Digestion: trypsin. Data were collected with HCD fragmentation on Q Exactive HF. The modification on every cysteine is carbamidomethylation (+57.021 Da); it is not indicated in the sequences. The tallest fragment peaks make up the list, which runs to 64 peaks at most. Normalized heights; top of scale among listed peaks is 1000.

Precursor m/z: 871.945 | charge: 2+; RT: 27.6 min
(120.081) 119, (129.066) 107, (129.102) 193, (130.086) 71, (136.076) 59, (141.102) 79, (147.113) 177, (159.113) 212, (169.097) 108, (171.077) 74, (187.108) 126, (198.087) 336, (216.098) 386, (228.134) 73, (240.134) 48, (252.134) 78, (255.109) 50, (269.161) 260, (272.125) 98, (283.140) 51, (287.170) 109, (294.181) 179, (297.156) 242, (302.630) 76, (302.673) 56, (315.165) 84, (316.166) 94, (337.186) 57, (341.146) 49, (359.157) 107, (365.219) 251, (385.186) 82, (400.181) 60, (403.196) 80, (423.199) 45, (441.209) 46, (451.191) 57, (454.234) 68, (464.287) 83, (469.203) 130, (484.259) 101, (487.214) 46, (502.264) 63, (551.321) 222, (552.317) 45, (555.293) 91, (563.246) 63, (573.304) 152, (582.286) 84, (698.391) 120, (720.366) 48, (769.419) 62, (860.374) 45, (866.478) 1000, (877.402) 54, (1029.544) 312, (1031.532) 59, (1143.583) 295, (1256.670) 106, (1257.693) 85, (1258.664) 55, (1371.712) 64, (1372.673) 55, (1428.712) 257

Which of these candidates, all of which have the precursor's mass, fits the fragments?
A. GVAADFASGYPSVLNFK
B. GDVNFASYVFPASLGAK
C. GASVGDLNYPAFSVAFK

Best fit: C
Count the b and y ions that match: 4 for A, 2 for B and 17 for C.

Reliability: firm, 99%
Fragment assignments: {"120.081": "imm(F)", "129.066": "b2", "129.102": "y1-H2O", "130.086": "y1-NH3", "136.076": "imm(Y)", "141.102": "int(PA-CO)", "147.113": "y1", "159.113": "int(SV-CO)", "169.097": "int(PA)", "187.108": "int(SV)", "198.087": "b3-H2O", "216.098": "b3", "228.134": "int(LN)", "272.125": "int(VGD)", "287.170": "a4", "294.181": "y2", "297.156": "b4-H2O", "315.165": "b4", "316.166": "int(PAF)", "359.157": "int(SVGD)", "365.219": "y3", "400.181": "int(GDLN)", "403.196": "int(PAFS)", "464.287": "y4", "469.203": "b6-H2O", "487.214": "b6", "502.264": "int(PAFSV)", "551.321": "y5", "573.304": "int(PAFSVA)", "582.286": "b7-H2O", "698.391": "y6", "769.419": "y7", "860.374": "b9-NH3", "866.478": "y8", "877.402": "b9", "1029.544": "y9", "1143.583": "y10", "1256.670": "y11", "1428.712": "y13"}